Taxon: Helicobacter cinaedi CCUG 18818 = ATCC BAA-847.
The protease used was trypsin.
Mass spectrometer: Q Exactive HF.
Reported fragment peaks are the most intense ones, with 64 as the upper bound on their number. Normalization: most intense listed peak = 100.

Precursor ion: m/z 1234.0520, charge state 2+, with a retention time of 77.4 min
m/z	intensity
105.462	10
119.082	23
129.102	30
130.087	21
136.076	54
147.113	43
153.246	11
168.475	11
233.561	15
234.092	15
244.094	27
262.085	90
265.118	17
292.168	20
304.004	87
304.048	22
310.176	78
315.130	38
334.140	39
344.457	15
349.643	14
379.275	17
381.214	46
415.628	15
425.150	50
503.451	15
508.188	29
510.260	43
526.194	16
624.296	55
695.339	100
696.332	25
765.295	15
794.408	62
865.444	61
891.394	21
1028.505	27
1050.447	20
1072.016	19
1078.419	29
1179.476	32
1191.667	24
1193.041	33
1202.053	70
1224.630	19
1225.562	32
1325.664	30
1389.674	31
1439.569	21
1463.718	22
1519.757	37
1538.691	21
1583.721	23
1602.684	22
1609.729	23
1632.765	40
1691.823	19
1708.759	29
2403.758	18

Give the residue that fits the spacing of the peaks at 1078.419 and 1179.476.
Gap: 101.057 | Match: threonine (T) | Residue mass: 101.048

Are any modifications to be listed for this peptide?
Yes. Reportable: carbamidomethylation on C2 and oxidation on M12.

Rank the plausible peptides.
* TC(cam)YTADATGHTM(ox)LYAVANEAYK (99%)

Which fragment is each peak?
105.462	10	unassigned
119.082	23	unassigned
129.102	30	y1-18
130.087	21	y1-17
136.076	54	Imm-Y
147.113	43	y1
153.246	11	unassigned
168.475	11	unassigned
233.561	15	unassigned
234.092	15	a2
244.094	27	NE internal
262.085	90	b2
265.118	17	YT internal
292.168	20	y2-18
304.004	87	unassigned
304.048	22	unassigned
310.176	78	y2
315.130	38	ANE internal
334.140	39	unassigned
344.457	15	unassigned
349.643	14	unassigned
379.275	17	unassigned
381.214	46	y3
415.628	15	unassigned
425.150	50	b3
503.451	15	unassigned
508.188	29	b4-18
510.260	43	y4
526.194	16	b4
624.296	55	y5
695.339	100	y6
696.332	25	unassigned
765.295	15	b7-18
794.408	62	y7
865.444	61	y8
891.394	21	unassigned
1028.505	27	y9
1050.447	20	unassigned
1072.016	19	unassigned
1078.419	29	b10
1179.476	32	b11
1191.667	24	unassigned
1193.041	33	unassigned
1202.053	70	parent-64^2
1224.630	19	y11-64
1225.562	32	unassigned
1325.664	30	unassigned
1389.674	31	y12
1439.569	21	unassigned
1463.718	22	unassigned
1519.757	37	y14-64
1538.691	21	unassigned
1583.721	23	unassigned
1602.684	22	unassigned
1609.729	23	unassigned
1632.765	40	unassigned
1691.823	19	unassigned
1708.759	29	b16-64
2403.758	18	unassigned

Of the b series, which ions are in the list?
b2, b3, b4, b10 and b11.

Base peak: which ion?
The signal at m/z 695.339 is annotated y6: the last 6 residues (ANEAYK), charge 1+.